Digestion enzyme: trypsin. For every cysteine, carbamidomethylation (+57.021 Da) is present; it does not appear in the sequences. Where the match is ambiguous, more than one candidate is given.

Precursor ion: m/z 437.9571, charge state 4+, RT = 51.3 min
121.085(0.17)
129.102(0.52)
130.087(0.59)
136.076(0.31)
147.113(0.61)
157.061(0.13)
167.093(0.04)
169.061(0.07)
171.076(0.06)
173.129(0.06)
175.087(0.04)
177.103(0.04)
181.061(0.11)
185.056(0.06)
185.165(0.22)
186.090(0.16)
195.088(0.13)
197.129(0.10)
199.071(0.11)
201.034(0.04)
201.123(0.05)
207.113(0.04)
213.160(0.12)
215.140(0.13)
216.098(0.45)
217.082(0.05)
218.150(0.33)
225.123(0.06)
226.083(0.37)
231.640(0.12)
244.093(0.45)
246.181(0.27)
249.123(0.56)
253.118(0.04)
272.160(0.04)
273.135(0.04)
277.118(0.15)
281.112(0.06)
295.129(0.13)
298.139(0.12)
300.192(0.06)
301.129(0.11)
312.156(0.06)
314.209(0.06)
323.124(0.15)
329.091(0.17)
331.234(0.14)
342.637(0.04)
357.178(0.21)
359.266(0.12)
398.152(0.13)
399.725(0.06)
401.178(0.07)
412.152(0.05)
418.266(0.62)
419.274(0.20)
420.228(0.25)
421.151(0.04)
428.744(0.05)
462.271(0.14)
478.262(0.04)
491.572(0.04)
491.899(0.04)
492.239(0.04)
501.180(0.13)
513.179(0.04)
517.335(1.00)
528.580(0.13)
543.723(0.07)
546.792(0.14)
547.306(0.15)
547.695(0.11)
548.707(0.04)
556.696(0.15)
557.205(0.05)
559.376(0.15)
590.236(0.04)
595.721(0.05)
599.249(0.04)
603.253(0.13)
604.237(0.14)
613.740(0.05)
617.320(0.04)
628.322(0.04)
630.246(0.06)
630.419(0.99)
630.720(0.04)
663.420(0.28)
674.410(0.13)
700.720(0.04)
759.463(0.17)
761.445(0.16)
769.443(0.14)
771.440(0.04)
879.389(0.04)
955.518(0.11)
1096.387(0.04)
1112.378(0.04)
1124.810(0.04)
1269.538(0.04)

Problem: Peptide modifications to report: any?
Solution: No, there is none to report.

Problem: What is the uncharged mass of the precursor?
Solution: Applying (m/z − 1.00728) × 4 yields 1747.799 Da.

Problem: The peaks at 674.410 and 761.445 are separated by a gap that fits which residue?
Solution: The residue matching the gap of 87.035 is serine (S), residue mass 87.032.

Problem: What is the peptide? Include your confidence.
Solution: FEGCYHGHSDSLLVK
ID confidence: secure, 99%

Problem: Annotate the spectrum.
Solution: [(147.113, "y1"), (130.087, "y1-17"), (249.123, "a2"), (129.102, "y1-18"), (136.076, "Imm-Y"), (246.181, "y2"), (761.445, "y7"), (559.376, "y5"), (277.118, "b2"), (546.792, "y10^2"), (674.410, "y6"), (359.266, "y3"), (955.518, "y9"), (314.209, "int. SLL"), (595.721, "b10^2"), (478.262, "y9^2"), (491.572, "y13^3"), (628.322, "y11^2")]

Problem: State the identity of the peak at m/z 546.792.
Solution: Ion: y10^2. m/z: 546.792. Corresponds to the last 10 residues (HGHSDSLLVK), charge 2+.

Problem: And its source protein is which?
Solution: Glutamate-1-semialdehyde 2,1-aminomutase (hemL, P56115, Helicobacter pylori), residues 140 to 154.

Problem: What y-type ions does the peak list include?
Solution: y1, y2, y3, y5, y6, y7, y9, y10, y11 and y13.

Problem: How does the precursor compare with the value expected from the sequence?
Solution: Theoretical m/z 437.9570; mass error +0.3 ppm.